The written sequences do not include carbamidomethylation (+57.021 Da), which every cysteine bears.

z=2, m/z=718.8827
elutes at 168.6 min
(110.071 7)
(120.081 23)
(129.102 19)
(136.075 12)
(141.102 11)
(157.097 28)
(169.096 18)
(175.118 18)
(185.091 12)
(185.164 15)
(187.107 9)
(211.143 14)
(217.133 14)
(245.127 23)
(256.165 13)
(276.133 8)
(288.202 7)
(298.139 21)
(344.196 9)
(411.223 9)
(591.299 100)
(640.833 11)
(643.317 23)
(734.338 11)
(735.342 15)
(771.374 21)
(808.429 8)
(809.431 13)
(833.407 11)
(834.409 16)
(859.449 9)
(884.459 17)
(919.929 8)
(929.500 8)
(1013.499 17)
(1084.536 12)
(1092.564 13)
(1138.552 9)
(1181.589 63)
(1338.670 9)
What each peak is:
- Imm-F, 120.081
- a2, 129.102
- Imm-Y, 136.075
- internal PA-CO, 141.102
- b2, 157.097
- internal PA, 169.096
- y1, 175.118
- b3, 256.165
- internal PAE, 298.139
- internal PAEL, 411.223
- y10(2+), 591.299
- y11(2+), 640.833
- y5, 643.317
- y6, 771.374
- y7, 884.459
- y8, 1013.499
- y9, 1084.536
- y10, 1181.589
Possible sequences: {"GVVPAELQGTFYR": "very high, 99%"}
Elemental formula: C66H101N17O19 | Precursor mass error: +3.4 ppm | Bond coverage: 8 of 12 | Precursor neutral mass: 1435.751 Da

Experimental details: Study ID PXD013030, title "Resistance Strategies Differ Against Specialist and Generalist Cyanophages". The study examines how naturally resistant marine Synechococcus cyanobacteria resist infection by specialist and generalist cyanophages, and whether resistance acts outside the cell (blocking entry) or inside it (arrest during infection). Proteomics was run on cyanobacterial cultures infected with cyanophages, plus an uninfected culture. The sample: organism: Synechococcus; treatment: cyanophage infection. Protease: trypsin. Spectra from Q Exactive, fragmentation method HCD.